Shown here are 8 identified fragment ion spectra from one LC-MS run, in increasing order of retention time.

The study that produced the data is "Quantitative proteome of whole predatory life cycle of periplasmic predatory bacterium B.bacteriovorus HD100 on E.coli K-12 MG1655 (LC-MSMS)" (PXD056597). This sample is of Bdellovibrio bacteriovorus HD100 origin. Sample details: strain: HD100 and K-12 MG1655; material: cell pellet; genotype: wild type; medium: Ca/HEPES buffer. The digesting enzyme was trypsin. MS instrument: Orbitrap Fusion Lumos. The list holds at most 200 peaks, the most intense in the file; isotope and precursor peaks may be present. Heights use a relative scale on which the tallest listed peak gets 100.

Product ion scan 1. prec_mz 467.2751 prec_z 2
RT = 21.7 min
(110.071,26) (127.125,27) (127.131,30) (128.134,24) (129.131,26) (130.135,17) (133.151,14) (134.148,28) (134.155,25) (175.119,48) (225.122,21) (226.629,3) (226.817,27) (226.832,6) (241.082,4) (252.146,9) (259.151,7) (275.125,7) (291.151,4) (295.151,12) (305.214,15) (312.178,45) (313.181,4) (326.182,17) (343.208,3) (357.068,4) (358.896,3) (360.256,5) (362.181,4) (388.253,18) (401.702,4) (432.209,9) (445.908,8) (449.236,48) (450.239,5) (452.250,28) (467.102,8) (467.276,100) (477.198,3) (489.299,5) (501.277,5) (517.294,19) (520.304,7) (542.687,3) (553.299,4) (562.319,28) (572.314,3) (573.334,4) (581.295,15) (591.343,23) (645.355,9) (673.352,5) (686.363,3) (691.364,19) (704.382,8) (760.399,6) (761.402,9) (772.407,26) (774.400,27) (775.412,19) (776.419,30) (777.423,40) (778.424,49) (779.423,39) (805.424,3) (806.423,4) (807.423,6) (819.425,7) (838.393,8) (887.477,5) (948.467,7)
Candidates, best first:
#1 (tmtpro)-GASAPAR (highly likely)
Mods: a TMTpro tag on the N-terminus | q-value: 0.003
Interpreted peaks: reporter (127.13), reporter (127.13), reporter (128.13), reporter (129.13), reporter (130.14), reporter (133.15), reporter (134.15), reporter (134.16), y1 (175.12), cleaved tag (305.21), y3-NH3 (326.18), y3 (343.21), p 2+ (467.28), y5 (501.28), b3 (520.30), y6 (572.31), b4-H2O (573.33), b4 (591.34)
Apparently also in the isolation window: (tmtpro)-M(ox)EQELHHR [z=3] - y2 (312.18), y3 (449.24), y4 (562.32), b2 (581.30), y5 (691.36), y6 (819.43), b4 (838.39), y7 (948.47)

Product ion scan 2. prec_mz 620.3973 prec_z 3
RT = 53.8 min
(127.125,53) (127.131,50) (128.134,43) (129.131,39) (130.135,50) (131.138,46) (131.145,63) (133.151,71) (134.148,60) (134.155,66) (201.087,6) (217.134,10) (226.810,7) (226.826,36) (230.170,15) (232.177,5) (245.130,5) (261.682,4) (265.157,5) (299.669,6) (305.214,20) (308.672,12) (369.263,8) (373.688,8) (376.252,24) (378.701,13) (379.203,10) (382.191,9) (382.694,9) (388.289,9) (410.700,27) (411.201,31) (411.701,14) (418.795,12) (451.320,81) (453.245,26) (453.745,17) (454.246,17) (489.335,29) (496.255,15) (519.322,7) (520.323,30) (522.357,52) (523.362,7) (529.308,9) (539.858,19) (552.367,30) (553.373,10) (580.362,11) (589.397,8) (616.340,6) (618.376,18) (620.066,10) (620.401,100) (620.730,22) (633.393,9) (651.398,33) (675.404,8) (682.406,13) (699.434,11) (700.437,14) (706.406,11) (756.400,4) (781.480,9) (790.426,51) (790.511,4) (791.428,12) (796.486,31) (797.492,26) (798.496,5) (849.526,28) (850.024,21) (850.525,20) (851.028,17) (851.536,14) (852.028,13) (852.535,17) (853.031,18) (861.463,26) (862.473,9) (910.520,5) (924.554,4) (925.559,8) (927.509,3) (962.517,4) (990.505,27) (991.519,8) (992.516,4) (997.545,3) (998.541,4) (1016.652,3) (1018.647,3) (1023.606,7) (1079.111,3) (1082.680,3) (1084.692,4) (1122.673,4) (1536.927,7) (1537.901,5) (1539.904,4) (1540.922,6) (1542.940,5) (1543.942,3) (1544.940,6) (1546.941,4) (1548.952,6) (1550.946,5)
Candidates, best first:
#1 (tmtpro)-K(tmtpro)VIEVGSSK(tmtpro) (almost certain)
Mods: a TMTpro tag on the N-terminus, a TMTpro tag on K1 and a TMTpro tag on K9 | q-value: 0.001
Interpreted peaks: reporter (127.13), reporter (127.13), reporter (128.13), reporter (129.13), reporter (130.14), reporter (131.14), reporter (131.15), reporter (133.15), reporter (134.15), reporter (134.16), cleaved tag (305.21), b1 2+ (369.26), b2 2+ (418.80), y1 (451.32), b4 2+ (539.86), b5 2+ (589.40), p 3+ (620.40), p 3+ 13C (620.73), y4 (682.41), y5 (781.48), y6 (910.52), y7 (1023.61), y8 (1122.67)
Apparently also in the isolation window: (tmtpro)-SHSM(ox)GIGAPFTK(tmtpro) [z=3] - b2 (529.31), y2 (552.37), b3 (616.34), y3 (699.43), y4 (796.49), y6 (924.55), b7 (990.51)

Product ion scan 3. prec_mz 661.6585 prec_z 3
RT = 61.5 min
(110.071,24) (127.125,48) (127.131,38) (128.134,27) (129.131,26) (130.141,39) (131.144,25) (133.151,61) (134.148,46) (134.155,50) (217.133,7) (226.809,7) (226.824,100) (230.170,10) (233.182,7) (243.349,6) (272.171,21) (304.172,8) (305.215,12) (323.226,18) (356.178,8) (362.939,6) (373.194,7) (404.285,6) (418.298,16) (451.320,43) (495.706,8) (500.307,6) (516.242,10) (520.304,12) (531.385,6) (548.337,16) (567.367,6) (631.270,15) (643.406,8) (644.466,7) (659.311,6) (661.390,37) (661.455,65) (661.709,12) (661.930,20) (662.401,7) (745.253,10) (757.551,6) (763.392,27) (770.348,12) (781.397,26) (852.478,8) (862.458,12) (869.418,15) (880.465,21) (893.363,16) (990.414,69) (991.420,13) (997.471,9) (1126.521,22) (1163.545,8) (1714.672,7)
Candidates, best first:
#1 (tmtpro)-SQSSSVIPFDDDEPR (almost certain)
Mods: a TMTpro tag on the N-terminus | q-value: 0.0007
Interpreted peaks: reporter (127.13), reporter (127.13), reporter (128.13), reporter (129.13), reporter (130.14), reporter (131.14), reporter (133.15), reporter (134.15), reporter (134.16), y2 (272.17), cleaved tag (305.22), y8 2+ (495.71), y4 (516.24), b2 (520.30), y5 (631.27), b5-H2O (763.39), b5 (781.40), a6 (852.48), b6-H2O (862.46), b6 (880.47), y7 (893.36), y8 (990.41), y8 13C (991.42)

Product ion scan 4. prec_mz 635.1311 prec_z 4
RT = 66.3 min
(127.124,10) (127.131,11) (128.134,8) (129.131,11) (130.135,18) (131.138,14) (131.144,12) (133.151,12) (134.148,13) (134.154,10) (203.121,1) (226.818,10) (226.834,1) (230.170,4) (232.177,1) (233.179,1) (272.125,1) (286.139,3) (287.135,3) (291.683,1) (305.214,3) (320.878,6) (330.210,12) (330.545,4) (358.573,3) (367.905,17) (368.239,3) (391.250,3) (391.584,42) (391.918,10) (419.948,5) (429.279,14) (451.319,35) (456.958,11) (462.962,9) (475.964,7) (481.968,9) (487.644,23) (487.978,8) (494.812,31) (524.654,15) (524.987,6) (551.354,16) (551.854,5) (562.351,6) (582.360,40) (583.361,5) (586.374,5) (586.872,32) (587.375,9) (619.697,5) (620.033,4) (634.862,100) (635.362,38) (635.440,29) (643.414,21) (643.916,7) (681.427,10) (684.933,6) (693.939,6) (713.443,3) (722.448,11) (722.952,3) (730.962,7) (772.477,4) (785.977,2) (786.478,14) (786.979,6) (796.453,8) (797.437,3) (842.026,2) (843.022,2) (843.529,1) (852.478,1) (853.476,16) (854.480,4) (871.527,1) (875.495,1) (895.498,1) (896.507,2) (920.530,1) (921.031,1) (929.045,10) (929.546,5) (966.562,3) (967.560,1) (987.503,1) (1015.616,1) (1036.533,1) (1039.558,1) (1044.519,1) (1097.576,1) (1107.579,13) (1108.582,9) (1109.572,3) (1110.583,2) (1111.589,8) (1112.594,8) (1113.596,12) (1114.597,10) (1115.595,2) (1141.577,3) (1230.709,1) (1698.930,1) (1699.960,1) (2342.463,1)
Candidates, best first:
#1 (tmtpro)-GK(tmtpro)GHLALTGQLGDVMK(tmtpro) (almost certain)
Mods: a TMTpro tag on the N-terminus, a TMTpro tag on K2 and a TMTpro tag on K16 | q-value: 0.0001
Interpreted peaks: reporter (127.12), reporter (127.13), reporter (128.13), reporter (129.13), reporter (130.14), reporter (131.14), reporter (131.14), reporter (133.15), reporter (134.15), reporter (134.15), internal GDV (272.13), internal LGD (286.14), internal TGQ (287.14), y2 2+ (291.68), cleaved tag (305.21), b4 3+ (330.21), b4 3+ 13C (330.55), b5 3+ (367.91), b5 3+ 13C (368.24), b6 3+ (391.58), b6 3+ 13C (391.92), b7 3+ (429.28), y1 (451.32), b8 3+ (462.96), b9 3+ (481.97), b4 2+ (494.81), b10 3+ (524.65), b10 3+ 13C (524.99), b5 2+ (551.35), b5 2+ 13C (551.85), b11 3+ (562.35), y2 (582.36), y2 13C (583.36), b6 2+ (586.87), b6 2+ 13C (587.38), b13 3+ (619.70), b13 3+ 13C (620.03), b7 2+ (643.41), b7 2+ 13C (643.92), y3 (681.43), b8-H2O 2+ (684.93), b8 2+ (693.94), b9-H2O 2+ (713.44), b9 2+ (722.45), b9 2+ 13C (722.95), b10 2+ (786.48), b10 2+ 13C (786.98), y4 (796.45), b11 2+ (843.02), b11 2+ 13C (843.53), y5 (853.48), y5 13C (854.48), b12 2+ (871.53), b13-NH3 2+ (920.53), b13-NH3 2+ 13C (921.03), b13 2+ (929.05), b13 2+ 13C (929.55), y6 (966.56), y6 13C (967.56)

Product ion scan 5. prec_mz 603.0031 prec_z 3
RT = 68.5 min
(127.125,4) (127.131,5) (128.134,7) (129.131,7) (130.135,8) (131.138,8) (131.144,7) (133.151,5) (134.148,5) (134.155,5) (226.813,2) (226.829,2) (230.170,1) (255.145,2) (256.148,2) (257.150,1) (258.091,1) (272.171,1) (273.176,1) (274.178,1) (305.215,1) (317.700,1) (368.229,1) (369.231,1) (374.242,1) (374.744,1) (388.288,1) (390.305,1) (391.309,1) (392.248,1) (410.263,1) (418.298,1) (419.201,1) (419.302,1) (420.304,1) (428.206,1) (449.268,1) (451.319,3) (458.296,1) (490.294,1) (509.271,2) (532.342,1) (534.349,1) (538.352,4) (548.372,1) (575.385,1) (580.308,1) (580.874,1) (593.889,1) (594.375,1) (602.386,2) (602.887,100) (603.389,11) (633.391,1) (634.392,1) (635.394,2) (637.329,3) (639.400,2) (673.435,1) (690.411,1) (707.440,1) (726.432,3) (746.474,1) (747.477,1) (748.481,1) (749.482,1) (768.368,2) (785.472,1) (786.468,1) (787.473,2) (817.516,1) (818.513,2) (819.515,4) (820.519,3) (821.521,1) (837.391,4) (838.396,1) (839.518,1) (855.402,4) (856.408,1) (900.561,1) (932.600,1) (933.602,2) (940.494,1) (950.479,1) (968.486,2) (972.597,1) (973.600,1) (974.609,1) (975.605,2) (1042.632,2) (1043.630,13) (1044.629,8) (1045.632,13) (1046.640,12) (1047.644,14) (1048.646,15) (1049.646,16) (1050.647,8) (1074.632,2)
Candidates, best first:
#1 (tmtpro)-SGMGMSIISTSK(tmtpro) (almost certain)
Mods: a TMTpro tag on the N-terminus and a TMTpro tag on K12 | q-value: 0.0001
Interpreted peaks: reporter (127.13), reporter (127.13), reporter (128.13), reporter (129.13), reporter (130.14), reporter (131.14), reporter (131.14), reporter (133.15), reporter (134.15), reporter (134.16), cleaved tag (305.22), b1 (392.25), b2 (449.27), y1 (451.32), y2 (538.35), b3 (580.31), b4 (637.33), y3 (639.40), y4 (726.43), b5 (768.37), b6-H2O (837.39), b6-H2O 13C (838.40), y5 (839.52), b6 (855.40), b6 13C (856.41), a7 (940.49), b7-H2O (950.48), b7 (968.49)

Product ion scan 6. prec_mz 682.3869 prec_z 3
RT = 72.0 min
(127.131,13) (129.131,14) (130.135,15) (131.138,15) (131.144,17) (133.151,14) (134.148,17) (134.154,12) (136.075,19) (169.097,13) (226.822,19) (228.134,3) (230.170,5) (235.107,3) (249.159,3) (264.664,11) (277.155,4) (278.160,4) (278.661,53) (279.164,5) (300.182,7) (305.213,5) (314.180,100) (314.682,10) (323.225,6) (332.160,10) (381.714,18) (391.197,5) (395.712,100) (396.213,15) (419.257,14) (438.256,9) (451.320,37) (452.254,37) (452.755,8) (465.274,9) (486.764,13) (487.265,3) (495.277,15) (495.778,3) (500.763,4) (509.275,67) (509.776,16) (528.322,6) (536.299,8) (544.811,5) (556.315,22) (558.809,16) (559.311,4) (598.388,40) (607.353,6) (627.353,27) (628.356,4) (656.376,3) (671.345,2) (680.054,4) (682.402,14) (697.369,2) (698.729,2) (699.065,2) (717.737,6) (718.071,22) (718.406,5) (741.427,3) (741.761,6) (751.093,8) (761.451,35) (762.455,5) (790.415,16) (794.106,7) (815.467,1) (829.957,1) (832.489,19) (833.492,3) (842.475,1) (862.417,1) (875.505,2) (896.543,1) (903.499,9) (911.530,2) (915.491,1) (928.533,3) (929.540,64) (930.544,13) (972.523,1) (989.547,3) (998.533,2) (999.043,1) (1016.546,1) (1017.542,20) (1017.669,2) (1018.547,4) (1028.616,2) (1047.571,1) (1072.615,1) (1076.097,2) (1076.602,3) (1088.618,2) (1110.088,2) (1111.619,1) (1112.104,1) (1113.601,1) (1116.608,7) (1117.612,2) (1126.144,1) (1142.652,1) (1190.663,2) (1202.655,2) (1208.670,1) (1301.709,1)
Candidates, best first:
#1 (tmtpro)-NHAYLNVPAYFK(tmtpro) (almost certain)
Mods: a TMTpro tag on the N-terminus and a TMTpro tag on K12 | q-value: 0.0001
Interpreted peaks: reporter (127.13), reporter (129.13), reporter (130.14), reporter (131.14), reporter (131.14), reporter (133.15), reporter (134.15), reporter (134.15), Imm-Y (136.08), internal PA (169.10), internal LN (228.13), internal AY (235.11), internal YL-CO (249.16), internal YL (277.16), b2 2+ (278.66), b2 2+ 13C (279.16), cleaved tag (305.21), b3 2+ (314.18), b3 2+ 13C (314.68), internal PAY (332.16), internal YLN (391.20), b4 2+ (395.71), b4 2+ 13C (396.21), b1 (419.26), y1 (451.32), b5 2+ (452.25), b5 2+ 13C (452.76), y5 2+ (465.27), b6-NH3 2+ (500.76), b6 2+ (509.28), b6 2+ 13C (509.78), a2 (528.32), b2 (556.32), b7 2+ (558.81), b7 2+ 13C (559.31), y2 (598.39), b3 (627.35), b3 13C (628.36), y3 (761.45), y3 13C (762.46), b4 (790.42), y4-NH3 (815.47), y4 (832.49), y4 13C (833.49), a5 (875.51), b5 (903.50), y5 (929.54), y5 13C (930.54), a6 (989.55), b6 (1017.54), b6 13C (1018.55), y6 (1028.62), a7 (1088.62), b7 (1116.61), b7 13C (1117.61), y7 (1142.65)

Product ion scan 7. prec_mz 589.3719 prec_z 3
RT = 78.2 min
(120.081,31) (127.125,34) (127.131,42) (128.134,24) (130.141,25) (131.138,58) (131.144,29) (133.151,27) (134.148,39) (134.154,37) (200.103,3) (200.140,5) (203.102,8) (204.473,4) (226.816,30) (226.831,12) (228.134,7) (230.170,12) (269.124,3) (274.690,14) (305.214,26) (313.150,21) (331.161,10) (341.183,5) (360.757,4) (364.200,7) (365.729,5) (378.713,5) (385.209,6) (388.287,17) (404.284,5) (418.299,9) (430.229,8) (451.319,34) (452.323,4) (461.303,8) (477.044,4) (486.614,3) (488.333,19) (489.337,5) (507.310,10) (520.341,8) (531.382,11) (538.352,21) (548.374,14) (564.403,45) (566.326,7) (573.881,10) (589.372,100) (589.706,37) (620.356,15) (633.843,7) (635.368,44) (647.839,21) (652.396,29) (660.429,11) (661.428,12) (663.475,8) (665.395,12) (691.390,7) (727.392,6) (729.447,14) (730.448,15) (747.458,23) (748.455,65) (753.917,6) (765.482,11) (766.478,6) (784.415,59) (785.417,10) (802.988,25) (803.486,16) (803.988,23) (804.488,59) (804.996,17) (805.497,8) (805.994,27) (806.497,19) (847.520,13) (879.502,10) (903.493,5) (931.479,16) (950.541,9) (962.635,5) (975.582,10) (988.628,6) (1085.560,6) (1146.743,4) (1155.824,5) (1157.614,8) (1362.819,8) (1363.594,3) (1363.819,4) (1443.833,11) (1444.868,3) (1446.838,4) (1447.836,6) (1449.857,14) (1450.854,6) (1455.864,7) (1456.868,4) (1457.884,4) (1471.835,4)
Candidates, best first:
#1 (tmtpro)-VTDALIEK(tmtpro)LR (highly likely)
Mods: a TMTpro tag on the N-terminus and a TMTpro tag on K8 | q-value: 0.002
Interpreted peaks: reporter (127.13), reporter (127.13), reporter (128.13), reporter (130.14), reporter (131.14), reporter (131.14), reporter (133.15), reporter (134.15), reporter (134.15), cleaved tag (305.21), y3 2+ (360.76), b1 (404.28), y6 2+ (538.35), y7 2+ (573.88), p 3+ (589.37), p 3+ 13C (589.71), b3 (620.36), b4 (691.39), b5 (804.49), b5 13C (805.50), y5 (962.64), y7 (1146.74), y9 (1362.82), y9 13C (1363.82)

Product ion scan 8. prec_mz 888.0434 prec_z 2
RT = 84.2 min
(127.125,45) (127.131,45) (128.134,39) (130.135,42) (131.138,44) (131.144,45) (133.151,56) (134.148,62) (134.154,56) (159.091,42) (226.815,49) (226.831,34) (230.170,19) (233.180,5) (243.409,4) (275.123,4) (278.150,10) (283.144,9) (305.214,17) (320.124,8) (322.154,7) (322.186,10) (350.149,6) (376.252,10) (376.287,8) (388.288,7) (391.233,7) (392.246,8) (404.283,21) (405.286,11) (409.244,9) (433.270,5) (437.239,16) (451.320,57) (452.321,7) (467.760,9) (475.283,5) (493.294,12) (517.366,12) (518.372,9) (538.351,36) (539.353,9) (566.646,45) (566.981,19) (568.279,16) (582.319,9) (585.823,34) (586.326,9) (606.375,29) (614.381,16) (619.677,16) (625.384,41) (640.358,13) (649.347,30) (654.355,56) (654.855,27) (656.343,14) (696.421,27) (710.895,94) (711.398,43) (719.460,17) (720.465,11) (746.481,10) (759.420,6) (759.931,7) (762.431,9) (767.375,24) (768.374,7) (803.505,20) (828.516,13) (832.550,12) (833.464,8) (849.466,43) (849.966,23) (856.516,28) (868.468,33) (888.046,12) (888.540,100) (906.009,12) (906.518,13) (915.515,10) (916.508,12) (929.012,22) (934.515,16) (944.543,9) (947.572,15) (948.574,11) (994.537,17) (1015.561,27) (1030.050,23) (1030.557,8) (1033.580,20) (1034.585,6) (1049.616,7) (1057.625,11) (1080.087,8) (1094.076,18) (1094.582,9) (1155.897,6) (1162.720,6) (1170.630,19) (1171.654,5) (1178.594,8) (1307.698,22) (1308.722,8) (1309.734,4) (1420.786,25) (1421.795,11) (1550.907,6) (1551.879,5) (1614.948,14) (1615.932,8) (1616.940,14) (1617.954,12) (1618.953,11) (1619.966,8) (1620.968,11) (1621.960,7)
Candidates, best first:
#1 (tmtpro)-STLIIDTLYK(tmtpro) (highly likely)
Mods: a TMTpro tag on the N-terminus and a TMTpro tag on K10 | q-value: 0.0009
Interpreted peaks: reporter (127.13), reporter (127.13), reporter (128.13), reporter (130.14), reporter (131.14), reporter (131.14), reporter (133.15), reporter (134.15), reporter (134.15), cleaved tag (305.21), b1 (392.25), y1 (451.32), y1 13C (452.32), b2-H2O (475.28), b2 (493.29), b3 (606.38), y2 (614.38), b4 (719.46), b4 13C (720.47), y4 (828.52), b5 (832.55), p 2+ (888.05), b6 (947.57), b6 13C (948.57)